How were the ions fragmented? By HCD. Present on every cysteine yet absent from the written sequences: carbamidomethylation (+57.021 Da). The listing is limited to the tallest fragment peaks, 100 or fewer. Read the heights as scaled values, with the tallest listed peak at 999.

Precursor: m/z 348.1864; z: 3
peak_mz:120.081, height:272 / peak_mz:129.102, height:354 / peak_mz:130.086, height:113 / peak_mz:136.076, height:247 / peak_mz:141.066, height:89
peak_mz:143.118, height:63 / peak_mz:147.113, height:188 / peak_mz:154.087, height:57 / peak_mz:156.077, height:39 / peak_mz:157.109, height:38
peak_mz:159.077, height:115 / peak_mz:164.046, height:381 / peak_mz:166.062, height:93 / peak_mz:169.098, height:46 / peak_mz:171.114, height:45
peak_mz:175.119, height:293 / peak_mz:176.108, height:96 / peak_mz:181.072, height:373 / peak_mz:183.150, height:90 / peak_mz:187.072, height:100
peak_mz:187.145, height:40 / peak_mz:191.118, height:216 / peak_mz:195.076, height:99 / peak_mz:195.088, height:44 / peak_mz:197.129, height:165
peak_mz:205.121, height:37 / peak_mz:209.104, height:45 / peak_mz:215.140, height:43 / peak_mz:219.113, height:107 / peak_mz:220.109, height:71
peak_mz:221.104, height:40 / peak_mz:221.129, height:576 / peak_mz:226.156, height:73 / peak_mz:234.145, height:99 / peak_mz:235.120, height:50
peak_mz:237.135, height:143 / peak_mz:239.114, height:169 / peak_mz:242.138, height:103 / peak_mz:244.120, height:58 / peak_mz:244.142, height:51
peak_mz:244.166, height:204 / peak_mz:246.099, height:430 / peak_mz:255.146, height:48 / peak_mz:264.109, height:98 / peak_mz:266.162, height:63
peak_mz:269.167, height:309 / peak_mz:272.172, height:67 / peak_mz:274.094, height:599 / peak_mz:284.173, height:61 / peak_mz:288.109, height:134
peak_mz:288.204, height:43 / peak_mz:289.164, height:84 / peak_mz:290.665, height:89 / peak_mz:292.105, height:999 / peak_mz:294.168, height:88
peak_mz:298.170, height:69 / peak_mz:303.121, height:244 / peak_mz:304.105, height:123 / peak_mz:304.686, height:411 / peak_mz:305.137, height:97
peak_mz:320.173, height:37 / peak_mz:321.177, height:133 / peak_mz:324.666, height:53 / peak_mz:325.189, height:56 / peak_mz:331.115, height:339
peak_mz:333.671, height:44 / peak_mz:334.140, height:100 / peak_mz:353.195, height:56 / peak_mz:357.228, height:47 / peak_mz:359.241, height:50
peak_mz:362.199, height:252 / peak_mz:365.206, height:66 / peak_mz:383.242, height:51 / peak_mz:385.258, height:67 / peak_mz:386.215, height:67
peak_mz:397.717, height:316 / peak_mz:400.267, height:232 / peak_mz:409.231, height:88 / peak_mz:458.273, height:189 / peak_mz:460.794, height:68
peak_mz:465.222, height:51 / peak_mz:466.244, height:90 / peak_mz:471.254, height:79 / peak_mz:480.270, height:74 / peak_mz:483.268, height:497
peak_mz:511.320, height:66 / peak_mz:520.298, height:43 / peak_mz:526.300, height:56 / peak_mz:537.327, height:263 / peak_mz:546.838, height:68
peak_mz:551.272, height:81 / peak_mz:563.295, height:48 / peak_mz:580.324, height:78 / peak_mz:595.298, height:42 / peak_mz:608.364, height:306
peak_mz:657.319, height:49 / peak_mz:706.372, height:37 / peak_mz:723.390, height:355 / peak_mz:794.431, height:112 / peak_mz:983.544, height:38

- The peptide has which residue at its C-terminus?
  K (lysine).

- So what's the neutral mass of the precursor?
  With 1.00728 as the proton mass, (m/z − 1.00728) × 3 = 1041.537 Da.

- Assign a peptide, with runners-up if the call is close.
  TFADAHRPK - secure

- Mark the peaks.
  imm. F: 120.08
y1-H2O: 129.10
y1-NH3: 130.09
y1: 147.11
a2: 221.13
y2-H2O: 226.16
y2: 244.17
y4^2: 269.17
y5^2: 304.69
FAD internal: 334.14
y6-H2O^2: 353.20
y6^2: 362.20
AHR internal: 365.21
y3-NH3: 383.24
y7^2: 397.72
y3: 400.27
y8^2: 471.25
y4-NH3: 520.30
y4: 537.33
y5: 608.36
y6: 723.39
y7: 794.43